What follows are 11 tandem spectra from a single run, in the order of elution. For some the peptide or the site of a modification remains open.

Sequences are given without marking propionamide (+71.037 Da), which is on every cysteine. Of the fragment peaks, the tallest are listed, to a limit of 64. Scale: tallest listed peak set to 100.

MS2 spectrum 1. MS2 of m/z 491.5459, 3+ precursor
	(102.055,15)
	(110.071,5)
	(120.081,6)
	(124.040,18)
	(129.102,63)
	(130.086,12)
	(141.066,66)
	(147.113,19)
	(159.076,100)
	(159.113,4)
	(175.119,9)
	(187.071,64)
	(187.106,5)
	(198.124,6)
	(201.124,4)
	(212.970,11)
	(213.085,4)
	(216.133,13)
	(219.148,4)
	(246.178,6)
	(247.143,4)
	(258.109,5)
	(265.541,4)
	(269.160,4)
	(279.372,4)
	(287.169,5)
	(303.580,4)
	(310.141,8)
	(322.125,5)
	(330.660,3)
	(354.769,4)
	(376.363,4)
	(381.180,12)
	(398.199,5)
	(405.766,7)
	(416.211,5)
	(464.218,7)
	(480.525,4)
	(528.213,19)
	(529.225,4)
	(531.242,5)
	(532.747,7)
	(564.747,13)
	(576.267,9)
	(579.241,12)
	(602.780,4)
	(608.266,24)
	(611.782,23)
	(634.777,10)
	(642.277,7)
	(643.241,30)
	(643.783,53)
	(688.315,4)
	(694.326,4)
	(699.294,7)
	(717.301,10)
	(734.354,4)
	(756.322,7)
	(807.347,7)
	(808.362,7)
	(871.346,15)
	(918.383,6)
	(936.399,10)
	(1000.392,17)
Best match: GEASKEDIDM[Oxidation]AM[Dioxidation]K
Confidence: 90%
Alternative assignments: nothing close
Modified residues: oxidation on M10 and dioxidation on M12
Cleavages seen: 11 of 12
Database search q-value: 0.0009
Protein: Hydroxyacyl-coenzyme A dehydrogenase, mitochondrial (HADH, F1N338)
Protein's organism: Bos taurus
Annotation:
102.055,immonium E
129.102,y1-H2O
130.086,y1-NH3
147.113,y1
159.076,a2
187.071,b2
198.124,internal-SK-H2O
216.133,internal-SK
258.109,b3
269.160,internal-ASK-H2O
287.169,internal-ASK
310.141,y2
322.125,y5 2+
381.180,y3
416.211,internal-EASK
464.218,y4-CH4SO
528.213,y4
532.747,y9-CH4SO 2+
564.747,y9 2+
576.267,y10-CH4SO 2+
579.241,y5-CH4SO
608.266,y10 2+
611.782,y11-CH4SO 2+
634.777,y11-H2O 2+
643.241,y5
643.783,y11 2+
699.294,b7-H2O
717.301,b7
756.322,y6
871.346,y7
936.399,y8-CH4SO
1000.392,y8

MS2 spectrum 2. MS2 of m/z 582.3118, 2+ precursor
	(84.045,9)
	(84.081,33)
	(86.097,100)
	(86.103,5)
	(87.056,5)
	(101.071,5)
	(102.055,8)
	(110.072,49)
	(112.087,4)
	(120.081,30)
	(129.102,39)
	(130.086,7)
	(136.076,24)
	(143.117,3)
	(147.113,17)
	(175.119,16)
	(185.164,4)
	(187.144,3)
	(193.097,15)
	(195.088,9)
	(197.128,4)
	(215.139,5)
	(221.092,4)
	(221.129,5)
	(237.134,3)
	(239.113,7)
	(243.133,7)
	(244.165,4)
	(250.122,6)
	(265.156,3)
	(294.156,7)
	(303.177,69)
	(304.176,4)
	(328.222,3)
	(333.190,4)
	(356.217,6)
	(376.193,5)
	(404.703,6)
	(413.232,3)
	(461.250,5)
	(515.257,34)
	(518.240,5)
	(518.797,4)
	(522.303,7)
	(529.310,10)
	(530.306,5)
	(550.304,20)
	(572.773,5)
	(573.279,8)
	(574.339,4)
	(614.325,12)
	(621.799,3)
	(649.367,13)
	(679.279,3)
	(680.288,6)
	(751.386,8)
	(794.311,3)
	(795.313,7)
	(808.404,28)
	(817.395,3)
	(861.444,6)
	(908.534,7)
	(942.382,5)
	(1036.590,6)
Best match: [Formyl]-TLIGHVPDQR
Confidence: 85%
Alternative assignments: nothing close
Modified residues: formylation on the N-terminus
Cleavages seen: 7 of 9
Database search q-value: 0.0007
Protein: Phosphoenolpyruvate carboxykinase [GTP], mitochondrial (PCK2, F1MDS3)
Protein's organism: Bos taurus
Annotation:
84.045,immonium Q-NH3
86.097,immonium L/I
101.071,immonium Q
102.055,a1
110.072,immonium H
112.087,immonium R-NH3
175.119,y1
195.088,internal-GH
197.128,internal-VP
215.139,a2
237.134,internal-HV
243.133,b2
294.156,internal-GHV
303.177,y2
328.222,a3
356.217,b3
376.193,y6 2+
404.703,y7 2+
461.250,y8 2+
515.257,y4
522.303,a5
550.304,b5
614.325,y5
649.367,b6
751.386,y6
808.404,y7
861.444,b8

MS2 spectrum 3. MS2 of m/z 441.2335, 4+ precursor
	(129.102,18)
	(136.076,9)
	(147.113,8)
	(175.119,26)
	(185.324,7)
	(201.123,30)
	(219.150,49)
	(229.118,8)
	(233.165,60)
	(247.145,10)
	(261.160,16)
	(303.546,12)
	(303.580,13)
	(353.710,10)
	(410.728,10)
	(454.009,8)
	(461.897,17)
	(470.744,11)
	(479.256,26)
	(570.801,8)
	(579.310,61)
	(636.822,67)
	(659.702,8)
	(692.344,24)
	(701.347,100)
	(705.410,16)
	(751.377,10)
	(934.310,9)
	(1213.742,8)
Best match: LFVEDSIHDQFVRR via the M+1 peak
Confidence: 99%
Alternative assignments: nothing close
Modified residues: none
Cleavages seen: 8 of 13
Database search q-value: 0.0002
Protein: 10-formyltetrahydrofolate dehydrogenase (ALDH1L1, E1BMG9)
Protein's organism: Bos taurus
Annotation:
175.119,y1
201.123,internal-SI
219.150,internal-FV-CO
229.118,internal-VE
233.165,a2
247.145,internal-FV
261.160,b2
410.728,y6 2+
470.744,y7-NH3 2+
479.256,y7 2+
570.801,y9-NH3 2+
579.310,y9 2+
636.822,y10 2+
692.344,y11-H2O 2+
701.347,y11 2+
705.410,y5

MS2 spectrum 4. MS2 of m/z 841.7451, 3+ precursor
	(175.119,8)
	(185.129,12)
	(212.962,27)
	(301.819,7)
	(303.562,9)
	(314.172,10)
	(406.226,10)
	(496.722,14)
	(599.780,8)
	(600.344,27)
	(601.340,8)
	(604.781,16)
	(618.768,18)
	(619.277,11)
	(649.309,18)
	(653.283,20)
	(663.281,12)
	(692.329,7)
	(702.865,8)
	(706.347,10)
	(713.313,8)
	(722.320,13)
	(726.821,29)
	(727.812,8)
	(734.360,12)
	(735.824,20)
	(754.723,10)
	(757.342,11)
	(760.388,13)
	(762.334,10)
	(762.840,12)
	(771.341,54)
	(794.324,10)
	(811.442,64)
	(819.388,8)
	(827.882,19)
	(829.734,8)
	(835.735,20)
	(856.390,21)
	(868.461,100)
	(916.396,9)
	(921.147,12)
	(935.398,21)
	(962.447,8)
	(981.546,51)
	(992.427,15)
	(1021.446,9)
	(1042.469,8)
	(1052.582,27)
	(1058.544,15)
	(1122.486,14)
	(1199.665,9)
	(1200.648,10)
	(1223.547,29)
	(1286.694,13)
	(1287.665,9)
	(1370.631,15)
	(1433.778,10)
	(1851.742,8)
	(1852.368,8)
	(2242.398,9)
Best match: EDPDRAGGHGPFSFALGPNPTVQR via the M+1 peak
Confidence: 90%
Alternative assignments: nothing close
Modified residues: none
Cleavages seen: 11 of 23
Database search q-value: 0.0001
Protein: Cadherin-16 (CDH16, Q5E9G7)
Protein's organism: Bos taurus
Annotation:
175.119,y1
185.129,internal-AL
406.226,y7 2+
496.722,b10 2+
600.344,y5
618.768,b12 2+
653.283,b13-H2O 2+
726.821,b14-H2O 2+
735.824,b14 2+
762.334,b15-H2O 2+
762.840,b15-NH3 2+
771.341,b15 2+
811.442,y7
827.882,b16 2+
835.735,precursor-NH3 3+
856.390,b17 2+
868.461,y8
935.398,b9
981.546,y9
992.427,b10
1052.582,y10
1199.665,y11
1286.694,y12
1433.778,y13

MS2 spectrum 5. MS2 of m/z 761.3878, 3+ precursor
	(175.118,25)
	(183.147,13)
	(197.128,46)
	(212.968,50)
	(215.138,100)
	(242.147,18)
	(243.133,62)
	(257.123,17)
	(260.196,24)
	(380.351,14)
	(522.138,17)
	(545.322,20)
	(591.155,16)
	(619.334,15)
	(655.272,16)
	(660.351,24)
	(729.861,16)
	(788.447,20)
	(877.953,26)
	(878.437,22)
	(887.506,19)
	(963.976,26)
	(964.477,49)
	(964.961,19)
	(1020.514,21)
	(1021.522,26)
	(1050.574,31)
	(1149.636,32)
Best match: EIIGN[Deamidated]GEQQYVYVKDGDIIK
Confidence: 70%
Alternative assignments: EIIGNGEQ[Deamidated]QYVYVKDGDIIK, probability 10%; EIIGNGEQQ[Deamidated]YVYVKDGDIIK, probability 10%
Protein: Endoribonuclease LACTB2 (LACTB2, Q1LZ83)
Protein's organism: Bos taurus
Annotation for the first candidate:
215.138,a2
243.133,b2
257.123,internal-QQ
260.196,y2
545.322,y5
660.351,y6
788.447,y7
877.953,y15 2+
887.506,y8
963.976,y17 2+
964.477,y17 2+ 13C
1020.514,y18 2+
1050.574,y9
1149.636,y10

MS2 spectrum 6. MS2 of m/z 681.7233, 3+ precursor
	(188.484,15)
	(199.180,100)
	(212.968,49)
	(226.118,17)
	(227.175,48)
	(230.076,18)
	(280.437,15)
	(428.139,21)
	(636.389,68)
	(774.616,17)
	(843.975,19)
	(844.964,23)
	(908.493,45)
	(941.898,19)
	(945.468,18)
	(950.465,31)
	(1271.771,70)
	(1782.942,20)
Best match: ILEDNSVPQVKDIIFAIK via the M+1 peak
Confidence: 60%
Alternative assignments: nothing close
Annotation:
199.180,a2
226.118,internal-PQ
227.175,b2
230.076,internal-DN
636.389,y11 2+
843.975,y15 2+
908.493,y16 2+
1271.771,y11
1782.942,b16

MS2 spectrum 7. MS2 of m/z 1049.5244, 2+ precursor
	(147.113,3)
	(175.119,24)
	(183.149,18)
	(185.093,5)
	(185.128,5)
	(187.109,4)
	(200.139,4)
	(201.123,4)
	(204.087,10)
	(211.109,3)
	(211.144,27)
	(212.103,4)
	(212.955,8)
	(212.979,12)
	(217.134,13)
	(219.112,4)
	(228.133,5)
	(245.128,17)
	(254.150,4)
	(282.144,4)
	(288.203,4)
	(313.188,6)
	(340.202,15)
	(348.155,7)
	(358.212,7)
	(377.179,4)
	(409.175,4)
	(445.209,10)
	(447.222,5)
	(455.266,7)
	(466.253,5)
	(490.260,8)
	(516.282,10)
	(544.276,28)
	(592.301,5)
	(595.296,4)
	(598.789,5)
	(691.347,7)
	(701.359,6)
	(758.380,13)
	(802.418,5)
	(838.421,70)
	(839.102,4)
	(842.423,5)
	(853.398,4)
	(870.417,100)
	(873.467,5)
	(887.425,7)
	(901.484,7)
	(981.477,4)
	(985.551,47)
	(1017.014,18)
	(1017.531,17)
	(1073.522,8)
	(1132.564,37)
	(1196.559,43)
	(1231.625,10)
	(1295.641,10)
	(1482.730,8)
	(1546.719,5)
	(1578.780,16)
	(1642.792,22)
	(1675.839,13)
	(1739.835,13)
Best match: LPFPPSYVPVM[Oxidation]FSELSDR via the M+1 peak
Confidence: 99%
Alternative assignments: nothing close
Modified residues: oxidation on M11
Cleavages seen: 9 of 17
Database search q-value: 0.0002
Protein: UDP-glucuronosyltransferase (LOC100140261, A0A3Q1M7T0)
Protein's organism: Bos taurus
Annotation:
175.119,y1
183.149,a2
211.144,b2
282.144,internal-PPS
340.202,b3-H2O
348.155,internal-PSY
358.212,b3
377.179,y3
445.209,internal-PPSY
447.222,internal-PSYV
455.266,b4
490.260,y4
544.276,internal-PPSYV
598.789,y10 2+
802.418,b7
838.421,y15-CH4SO 2+
853.398,y7
870.417,y15 2+
901.484,b8
1132.564,y10-CH4SO
1196.559,y10
1295.641,y11
1578.780,y14-CH4SO
1642.792,y14
1675.839,y15-CH4SO
1739.835,y15

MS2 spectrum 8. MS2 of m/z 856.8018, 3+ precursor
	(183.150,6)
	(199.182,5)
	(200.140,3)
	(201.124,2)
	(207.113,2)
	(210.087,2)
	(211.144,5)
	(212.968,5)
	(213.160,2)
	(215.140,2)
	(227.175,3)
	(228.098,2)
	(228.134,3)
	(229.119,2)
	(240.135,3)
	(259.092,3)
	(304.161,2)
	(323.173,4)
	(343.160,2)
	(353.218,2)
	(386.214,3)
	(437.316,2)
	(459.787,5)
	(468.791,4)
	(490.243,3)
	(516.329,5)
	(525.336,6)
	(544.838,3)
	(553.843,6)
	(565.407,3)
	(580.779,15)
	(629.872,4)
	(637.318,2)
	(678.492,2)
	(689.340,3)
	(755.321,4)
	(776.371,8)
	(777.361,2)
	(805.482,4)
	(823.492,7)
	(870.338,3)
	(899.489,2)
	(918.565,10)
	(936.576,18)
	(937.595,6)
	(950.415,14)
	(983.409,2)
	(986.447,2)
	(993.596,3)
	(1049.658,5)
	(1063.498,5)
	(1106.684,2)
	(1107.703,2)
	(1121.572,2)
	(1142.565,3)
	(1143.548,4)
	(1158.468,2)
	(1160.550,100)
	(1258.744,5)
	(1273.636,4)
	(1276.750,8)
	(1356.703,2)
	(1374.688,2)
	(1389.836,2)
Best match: EEIKPILLLGSTIPLCSAQWER via the M+1 peak
Confidence: 99%
Alternative assignments: nothing close
Modified residues: only the fixed ones
Cleavages seen: 14 of 21
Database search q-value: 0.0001
Protein: Carnitine O-palmitoyltransferase 1, muscle isoform (CPT1A, A0A3Q1M507)
Protein's organism: Bos taurus
Annotation:
183.150,internal-PI-CO
199.182,internal-IL-CO
211.144,internal-PI
215.140,internal-TI
227.175,internal-IL
259.092,b2
304.161,y2
459.787,b8-H2O 2+
468.791,b8 2+
490.243,y3
516.329,b9-H2O 2+
525.336,b9 2+
544.838,b10-H2O 2+
553.843,b10 2+
580.779,y9 2+
637.318,y10 2+
689.340,y5
776.371,y6
805.482,b7-H2O
823.492,b7
918.565,b8-H2O
936.576,b8
950.415,y7
1049.658,b9
1063.498,y8
1106.684,b10
1160.550,y9
1273.636,y10
1276.750,b12-H2O
1374.688,y11
1389.836,b13-H2O

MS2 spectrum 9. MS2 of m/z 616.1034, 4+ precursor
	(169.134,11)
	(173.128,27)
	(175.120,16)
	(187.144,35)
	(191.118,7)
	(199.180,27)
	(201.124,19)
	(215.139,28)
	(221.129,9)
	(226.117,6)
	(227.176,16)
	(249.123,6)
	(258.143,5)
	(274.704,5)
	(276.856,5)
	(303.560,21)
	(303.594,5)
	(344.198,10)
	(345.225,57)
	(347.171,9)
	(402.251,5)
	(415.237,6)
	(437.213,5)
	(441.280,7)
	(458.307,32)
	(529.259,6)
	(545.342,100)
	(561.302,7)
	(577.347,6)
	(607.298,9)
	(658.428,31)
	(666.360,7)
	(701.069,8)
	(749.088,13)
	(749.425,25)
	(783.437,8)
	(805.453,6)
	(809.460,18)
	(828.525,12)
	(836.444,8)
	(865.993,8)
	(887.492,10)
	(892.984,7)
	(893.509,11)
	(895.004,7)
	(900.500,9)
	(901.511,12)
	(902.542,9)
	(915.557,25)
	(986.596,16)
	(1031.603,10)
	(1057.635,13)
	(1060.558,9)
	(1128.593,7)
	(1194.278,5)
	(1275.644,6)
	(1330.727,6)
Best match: LTFAQLKEEVDKAASGLLSIGLR via the M+2 peak
Confidence: 99%
Alternative assignments: nothing close
Modified residues: none
Cleavages seen: 13 of 22
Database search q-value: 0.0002
Protein: Medium-chain acyl-CoA ligase ACSF2, mitochondrial (ACSF2, Q17QJ1)
Protein's organism: Bos taurus
Annotation:
173.128,internal-LS-CO
175.120,y1
187.144,a2
199.180,internal-LL-CO
201.124,internal-LS
215.139,b2
221.129,internal-TF-CO
227.176,internal-LL
249.123,internal-TF
258.143,internal-KE
344.198,b3-H2O
345.225,y3
347.171,internal-FAQ
415.237,b4-H2O
441.280,y4-NH3
458.307,y4
545.342,y5
561.302,b5
658.428,y6
749.088,y21 3+
749.425,y21 3+ 13C
828.525,y8
836.444,b16-NH3 2+
892.984,b17-NH3 2+
893.509,y17 2+
915.557,y9
986.596,y10
1057.635,y11
1060.558,b9

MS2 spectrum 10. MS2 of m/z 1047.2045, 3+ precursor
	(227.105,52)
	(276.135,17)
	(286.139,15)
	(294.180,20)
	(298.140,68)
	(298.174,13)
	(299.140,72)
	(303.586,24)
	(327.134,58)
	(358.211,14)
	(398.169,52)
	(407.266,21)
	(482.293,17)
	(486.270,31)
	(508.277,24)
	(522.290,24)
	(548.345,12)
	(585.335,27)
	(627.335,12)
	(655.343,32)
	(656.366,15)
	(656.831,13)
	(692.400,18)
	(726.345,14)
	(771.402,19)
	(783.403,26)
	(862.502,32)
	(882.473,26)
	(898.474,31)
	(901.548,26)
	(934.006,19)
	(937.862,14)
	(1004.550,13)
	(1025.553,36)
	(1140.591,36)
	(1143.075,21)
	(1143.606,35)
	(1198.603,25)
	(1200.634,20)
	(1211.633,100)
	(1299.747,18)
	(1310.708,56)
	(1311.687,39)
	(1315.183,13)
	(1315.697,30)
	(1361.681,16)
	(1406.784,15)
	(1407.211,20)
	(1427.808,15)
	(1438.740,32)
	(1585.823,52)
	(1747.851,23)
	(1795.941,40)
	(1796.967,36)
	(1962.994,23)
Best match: YYAIEVDPLLTIEEKYPYIVEWYTK via the M+1 peak
Confidence: 90%
Alternative assignments: nothing close
Modified residues: none
Cleavages seen: 7 of 24
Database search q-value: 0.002
Protein: 5'-nucleotidase (NT5C3A, A0AAA9TWP9)
Protein's organism: Bos taurus
Annotation:
299.140,a2
327.134,b2
398.169,b3
726.345,y5
1198.603,y9
1200.634,y19 2+
1361.681,y10
1747.851,y13

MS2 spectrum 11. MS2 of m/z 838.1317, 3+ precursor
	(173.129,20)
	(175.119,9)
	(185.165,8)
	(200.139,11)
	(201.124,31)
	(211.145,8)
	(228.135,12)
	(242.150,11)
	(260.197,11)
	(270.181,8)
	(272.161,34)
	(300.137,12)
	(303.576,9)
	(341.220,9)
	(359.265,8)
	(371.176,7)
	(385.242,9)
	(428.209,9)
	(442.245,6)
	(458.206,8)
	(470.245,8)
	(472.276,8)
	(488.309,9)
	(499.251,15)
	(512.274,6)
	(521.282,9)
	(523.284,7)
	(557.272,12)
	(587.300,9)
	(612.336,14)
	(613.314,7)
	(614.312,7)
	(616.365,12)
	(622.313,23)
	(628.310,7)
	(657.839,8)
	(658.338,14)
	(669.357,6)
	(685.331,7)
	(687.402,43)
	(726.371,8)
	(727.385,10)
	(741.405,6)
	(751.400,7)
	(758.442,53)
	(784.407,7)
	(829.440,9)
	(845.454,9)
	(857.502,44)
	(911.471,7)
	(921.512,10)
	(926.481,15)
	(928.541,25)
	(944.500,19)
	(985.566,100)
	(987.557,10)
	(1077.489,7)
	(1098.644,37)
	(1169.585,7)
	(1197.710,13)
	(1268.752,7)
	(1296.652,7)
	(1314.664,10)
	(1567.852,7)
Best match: TVALSSAGGLSPMAAVLGAVAAQEVLK via the M+1 peak
Confidence: 99%
Alternative assignments: nothing close
Modified residues: none
Cleavages seen: 17 of 26
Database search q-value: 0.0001
Protein: Ubiquitin like modifier activating enzyme 7 (UBA7, F6Q4D3)
Protein's organism: Bos taurus
Annotation:
173.129,a2
201.124,b2
228.135,internal-GGL
242.150,internal-AAV
260.197,y2
270.181,internal-VLG
272.161,b3
300.137,internal-PMA
341.220,internal-AVLG
359.265,y3
371.176,internal-PMAA
385.242,b4
470.245,internal-PMAAV
472.276,b5
488.309,y4
612.336,b7-H2O
616.365,y5
669.357,b8-H2O
687.402,y6
726.371,b9-H2O
741.405,y7-NH3
758.442,y7
857.502,y8
926.481,b11-H2O
928.541,y9
944.500,b11
985.566,y10
1098.644,y11
1197.710,y12
1268.752,y13
1296.652,b15-H2O
1314.664,b15

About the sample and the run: The sample originates from Bos taurus. Conditions of this sample: strain: German Holstein; material: kidney cortex and medulla; medium: total mixed ration, 15% crude protein. Proteolysis: trypsin. MS instrument: Q Exactive HF.